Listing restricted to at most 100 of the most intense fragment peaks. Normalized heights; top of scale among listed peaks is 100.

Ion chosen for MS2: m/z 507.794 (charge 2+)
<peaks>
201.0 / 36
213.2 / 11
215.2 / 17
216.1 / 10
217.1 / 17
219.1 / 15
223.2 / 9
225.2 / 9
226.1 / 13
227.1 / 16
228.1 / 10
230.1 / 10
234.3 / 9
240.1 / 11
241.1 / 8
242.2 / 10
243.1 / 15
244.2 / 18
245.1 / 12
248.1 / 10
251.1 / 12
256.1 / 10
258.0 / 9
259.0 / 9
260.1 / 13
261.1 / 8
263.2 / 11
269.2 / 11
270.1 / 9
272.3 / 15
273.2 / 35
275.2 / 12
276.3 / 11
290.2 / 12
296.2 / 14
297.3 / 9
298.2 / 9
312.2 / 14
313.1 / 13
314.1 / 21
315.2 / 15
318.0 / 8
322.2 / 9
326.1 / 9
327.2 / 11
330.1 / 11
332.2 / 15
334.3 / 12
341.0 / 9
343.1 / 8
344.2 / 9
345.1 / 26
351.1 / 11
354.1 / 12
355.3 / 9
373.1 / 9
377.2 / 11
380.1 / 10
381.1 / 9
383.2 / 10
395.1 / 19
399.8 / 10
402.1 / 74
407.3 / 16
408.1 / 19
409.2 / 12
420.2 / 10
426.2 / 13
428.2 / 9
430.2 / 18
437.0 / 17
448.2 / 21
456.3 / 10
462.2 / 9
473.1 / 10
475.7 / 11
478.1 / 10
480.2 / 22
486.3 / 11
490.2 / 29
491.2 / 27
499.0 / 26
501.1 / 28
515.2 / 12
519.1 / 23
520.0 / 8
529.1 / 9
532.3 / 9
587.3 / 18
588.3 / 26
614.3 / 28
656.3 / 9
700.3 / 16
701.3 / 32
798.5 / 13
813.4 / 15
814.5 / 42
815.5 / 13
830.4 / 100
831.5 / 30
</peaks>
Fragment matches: y5 588.3 | y6 701.3 | y7 830.4 | b3 314.1 | b3-H2O 296.2 | prec-H2O²⁺ 499.0 | y7 isotope 831.5
Possible identities: {"ALEIIEQAK": "probable"}
Modified residues: none; Elemental formula: C45H79N11O15; Theoretical neutral mass: 1013.5757 Da; Share of listed intensity explained: 16%; Bonds covered: 3 of 8; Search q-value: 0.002; Protein: Putative aldehyde dehydrogenase AldY (aldY, P94358); Protein positions: 338-346; Species: Bacillus subtilis; Order taken from the database: A1-L2, I5-K9

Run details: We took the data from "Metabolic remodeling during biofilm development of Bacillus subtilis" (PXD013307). The sample was taken from Bacillus subtilis subsp. subtilis NCIB 3610 = ATCC 6051 = DSM 10. Sample details: strain: NCIB 3610; material: pellicle biofilm cells; time: 28 h. Digestion enzyme: trypsin. Precursor fragmentation: HCD. MS2 resolution: low (0.5 m/z tolerance).